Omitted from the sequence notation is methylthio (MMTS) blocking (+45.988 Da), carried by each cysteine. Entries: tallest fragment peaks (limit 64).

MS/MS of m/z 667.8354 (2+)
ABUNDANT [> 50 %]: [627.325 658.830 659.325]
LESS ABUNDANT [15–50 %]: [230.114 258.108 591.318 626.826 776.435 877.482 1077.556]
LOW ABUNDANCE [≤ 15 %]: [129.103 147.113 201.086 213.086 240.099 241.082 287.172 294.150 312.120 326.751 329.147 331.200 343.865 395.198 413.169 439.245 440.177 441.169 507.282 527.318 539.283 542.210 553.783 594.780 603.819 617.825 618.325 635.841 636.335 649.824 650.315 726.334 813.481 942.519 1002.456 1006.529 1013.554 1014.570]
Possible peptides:
1. QEAETGKPVTM(+15.99)K (confidence 0.99)
Mods: oxidation on M11
Formula: C55H95N15O21S
Error: +1.1 ppm
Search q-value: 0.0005
Measured neutral mass: 1333.656 Da
Stretches of unproven order: Q1-E2, G6-K7, P8-V9
Matched peaks:
129.103  y1-H2O
147.113  y1
201.086  internal EA
230.114  a2
240.099  b2-H2O
241.082  b2-NH3
258.108  b2
287.172  internal TGK
294.150  y2
312.120  b3-NH3
329.147  b3
331.200  y3-CH4SO
395.198  y3
439.245  y8++
440.177  b4-H2O
441.169  b4-NH3
527.318  y5-CH4SO
539.283  y10++
542.210  b5-NH3
591.318  y5
594.780  b11++
635.841  parent-CH4SO++
658.830  parent-H2O++
659.325  parent-NH3++
726.334  b7-H2O
776.435  y7
813.481  y8-CH4SO
877.482  y8
1006.529  y9
1077.556  y10

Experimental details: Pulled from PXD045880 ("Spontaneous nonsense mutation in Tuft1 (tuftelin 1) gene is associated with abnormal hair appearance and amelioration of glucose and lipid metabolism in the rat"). The sample originates from Rattus norvegicus. Recorded for this sample: strain: BXH6 recombinant inbred; material: liver; genotype: wild type. enzyme=trypsin. How were the spectra acquired? On Orbitrap Exploris 480, using HCD.